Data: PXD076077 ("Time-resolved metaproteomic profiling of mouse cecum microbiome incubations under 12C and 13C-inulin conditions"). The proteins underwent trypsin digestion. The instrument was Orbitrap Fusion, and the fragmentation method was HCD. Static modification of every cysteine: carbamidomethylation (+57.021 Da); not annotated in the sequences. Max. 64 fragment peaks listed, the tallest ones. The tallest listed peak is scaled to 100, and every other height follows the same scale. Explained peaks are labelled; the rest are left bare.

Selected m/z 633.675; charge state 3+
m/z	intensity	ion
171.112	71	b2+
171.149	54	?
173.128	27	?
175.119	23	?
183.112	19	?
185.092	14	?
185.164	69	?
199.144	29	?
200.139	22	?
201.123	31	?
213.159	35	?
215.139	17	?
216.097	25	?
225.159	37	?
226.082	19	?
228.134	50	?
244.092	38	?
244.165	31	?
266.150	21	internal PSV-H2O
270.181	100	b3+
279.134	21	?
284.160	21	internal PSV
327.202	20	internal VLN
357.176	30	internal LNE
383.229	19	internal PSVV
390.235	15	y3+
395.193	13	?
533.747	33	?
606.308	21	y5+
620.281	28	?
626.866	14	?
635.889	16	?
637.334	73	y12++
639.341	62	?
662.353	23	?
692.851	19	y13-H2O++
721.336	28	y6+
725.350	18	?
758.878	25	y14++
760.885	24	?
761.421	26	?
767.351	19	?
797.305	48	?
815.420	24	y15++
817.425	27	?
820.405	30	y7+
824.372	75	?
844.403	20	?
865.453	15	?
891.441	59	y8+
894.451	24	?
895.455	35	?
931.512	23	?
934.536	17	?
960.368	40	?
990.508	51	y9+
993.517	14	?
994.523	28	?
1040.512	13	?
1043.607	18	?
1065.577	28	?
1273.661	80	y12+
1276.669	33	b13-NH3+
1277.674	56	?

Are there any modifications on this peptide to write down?
No, nothing to report.

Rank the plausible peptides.
GIVLNEPSVVAVDTDKDK 99%

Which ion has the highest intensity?
At m/z 270.181 the ion is b3+, which denotes the first 3 residues (GIV), charge 1+.

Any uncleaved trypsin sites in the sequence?
Missed cleavage count: 1; located after K16.

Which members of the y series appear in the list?
y3, y5, y6, y7, y8, y9, y12, y14 and y15.